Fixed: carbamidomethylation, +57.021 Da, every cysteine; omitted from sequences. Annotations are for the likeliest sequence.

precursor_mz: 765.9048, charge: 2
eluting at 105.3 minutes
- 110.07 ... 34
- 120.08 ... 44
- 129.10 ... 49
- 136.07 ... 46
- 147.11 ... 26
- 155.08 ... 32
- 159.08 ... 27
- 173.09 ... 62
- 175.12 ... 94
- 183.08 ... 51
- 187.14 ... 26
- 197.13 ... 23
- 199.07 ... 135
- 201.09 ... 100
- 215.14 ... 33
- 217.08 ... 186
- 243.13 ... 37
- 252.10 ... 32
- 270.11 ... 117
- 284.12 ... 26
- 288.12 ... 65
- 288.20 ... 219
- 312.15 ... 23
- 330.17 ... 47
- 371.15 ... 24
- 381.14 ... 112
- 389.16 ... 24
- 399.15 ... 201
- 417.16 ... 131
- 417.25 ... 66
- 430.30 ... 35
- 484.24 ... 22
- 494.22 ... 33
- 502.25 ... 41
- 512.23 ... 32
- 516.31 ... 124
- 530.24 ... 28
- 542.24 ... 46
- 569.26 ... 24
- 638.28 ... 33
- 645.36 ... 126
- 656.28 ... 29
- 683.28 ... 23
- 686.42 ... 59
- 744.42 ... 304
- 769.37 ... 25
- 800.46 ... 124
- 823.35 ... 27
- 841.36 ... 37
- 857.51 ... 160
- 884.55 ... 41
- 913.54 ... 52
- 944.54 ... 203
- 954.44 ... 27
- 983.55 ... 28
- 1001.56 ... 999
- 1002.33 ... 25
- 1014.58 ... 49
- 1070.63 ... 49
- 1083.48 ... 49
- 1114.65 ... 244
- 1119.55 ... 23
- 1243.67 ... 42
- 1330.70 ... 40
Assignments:
175.12,y1 +R
288.20,y2 +I
417.25,y3 +E
516.31,y4 +V
645.36,y5 +E
744.42,y6 +V
857.51,y7 +I
944.54,y8 +S
1001.56,y9 +G
1114.65,y10 +I
201.09,b2 +EA
288.12,b3 +S
417.16,b4 +E
530.24,b5 +I
983.55,y9-H2O
183.08,b2-H2O
270.11,b3-H2O
399.15,b4-H2O
512.23,b5-H2O
569.26,b6-H2O
656.28,b7-H2O
769.37,b8-H2O
173.09,a2
389.16,a4
502.25,a5
159.08,internal AS
199.07,internal SE-H2O
215.14,internal EI-CO
217.08,internal SE
243.13,internal EI
312.15,internal SEI-H2O
330.17,internal SEI
Leading candidate: EASEIGSIVEVEIR - 99%
Modified residues: none
Error: +0.9 ppm
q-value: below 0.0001
Taxon: Bacillus atrophaeus
Measured neutral mass: 1529.795 Da
Apparently also in the isolation window: LANHSCGTIEAETINGLIDLR (3+, m/z 766.39): y6 686.42, y7 800.46, b8 841.36, y8 913.54, b9 954.44, b10 1083.48

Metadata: This sample is of Bacillus atrophaeus ATCC 9372 origin. Experimental condition: strain: ATCC 9372; material: spores; extract: SDS-PAGE single band, trypsin digest. Enzyme: trypsin. Mass spectrometer used: Q Exactive HF.